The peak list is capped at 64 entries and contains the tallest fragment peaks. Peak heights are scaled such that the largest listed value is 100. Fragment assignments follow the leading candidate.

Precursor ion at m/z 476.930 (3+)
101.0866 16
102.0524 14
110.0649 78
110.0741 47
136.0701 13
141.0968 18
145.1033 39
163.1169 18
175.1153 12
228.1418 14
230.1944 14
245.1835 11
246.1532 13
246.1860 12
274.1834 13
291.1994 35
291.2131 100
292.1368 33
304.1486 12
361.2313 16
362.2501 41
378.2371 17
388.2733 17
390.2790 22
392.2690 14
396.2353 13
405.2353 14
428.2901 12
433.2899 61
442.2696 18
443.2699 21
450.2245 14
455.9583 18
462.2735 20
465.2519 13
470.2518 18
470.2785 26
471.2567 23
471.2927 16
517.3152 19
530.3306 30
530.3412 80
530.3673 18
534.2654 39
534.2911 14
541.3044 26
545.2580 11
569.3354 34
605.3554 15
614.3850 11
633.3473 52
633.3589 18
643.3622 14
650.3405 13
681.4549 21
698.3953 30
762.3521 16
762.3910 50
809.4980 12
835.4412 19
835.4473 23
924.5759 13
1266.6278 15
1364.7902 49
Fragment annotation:
291.2131: y1 +K[+144.1021]
362.2501: y2 +A
433.2899: y3 +A
530.3412: y4 +P
405.2353: b2 +[+144.1021]-M[+15.9949]L
534.2654: b3 +E
633.3473: b4 +V
762.3910: b5 +E
450.2245: b6++ +H
274.1834: y1-NH3
835.4412: b6-CH4SO
471.2567: prec-NH3+++
110.0741: immonium H
Suggested sequence: [+144.1021]-M[+15.9949]LEVEHPAAK[+144.1021]
Confidence: 99%
Molecular formula: C57[13C]6H105N15[15N]2O18S | Calculated monoisotopic mass: 1427.7686 Da | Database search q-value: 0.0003 | Neutral mass: 1427.768 Da | Order not fixed by the main ion series: M1-L2

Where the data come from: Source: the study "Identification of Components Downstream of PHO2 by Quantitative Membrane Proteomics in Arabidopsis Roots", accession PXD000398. The biological material was derived from Arabidopsis thaliana. Sample details: material: root; fraction: SCX fraction 48. Enzyme: trypsin. For these measurements the instrument was TripleTOF 5600.